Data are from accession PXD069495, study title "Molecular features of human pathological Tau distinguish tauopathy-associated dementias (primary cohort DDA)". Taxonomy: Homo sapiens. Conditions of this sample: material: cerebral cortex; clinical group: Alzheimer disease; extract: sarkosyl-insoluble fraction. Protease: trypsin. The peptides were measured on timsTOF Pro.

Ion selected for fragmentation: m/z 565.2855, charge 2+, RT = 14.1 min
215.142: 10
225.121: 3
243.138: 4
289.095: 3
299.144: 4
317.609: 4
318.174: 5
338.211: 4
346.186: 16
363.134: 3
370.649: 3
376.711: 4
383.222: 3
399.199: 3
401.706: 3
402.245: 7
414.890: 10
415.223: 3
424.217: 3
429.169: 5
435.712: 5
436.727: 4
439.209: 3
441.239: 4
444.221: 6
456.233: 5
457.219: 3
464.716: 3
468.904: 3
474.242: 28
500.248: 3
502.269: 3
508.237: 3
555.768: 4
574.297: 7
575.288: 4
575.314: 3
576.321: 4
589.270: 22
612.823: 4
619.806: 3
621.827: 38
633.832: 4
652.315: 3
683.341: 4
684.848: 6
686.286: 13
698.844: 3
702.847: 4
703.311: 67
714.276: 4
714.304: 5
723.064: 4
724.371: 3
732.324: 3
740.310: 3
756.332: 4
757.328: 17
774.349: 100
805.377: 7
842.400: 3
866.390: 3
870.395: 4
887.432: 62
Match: EIIANDQGNR
Confidence in the match: weak
Other contenders: EILANDQGNR [weak]
Identified fragments (best match): 215.142 a2, 225.121 b2-H2O, 338.211 b3-H2O, 346.186 y3, 435.712 y8-NH3++, 444.221 y8++, 456.233 y4-H2O, 457.219 y4-NH3, 474.242 y4, 589.270 y5, 686.286 y6-NH3, 703.311 y6, 756.332 y7-H2O, 757.328 y7-NH3, 774.349 y7, 887.432 y8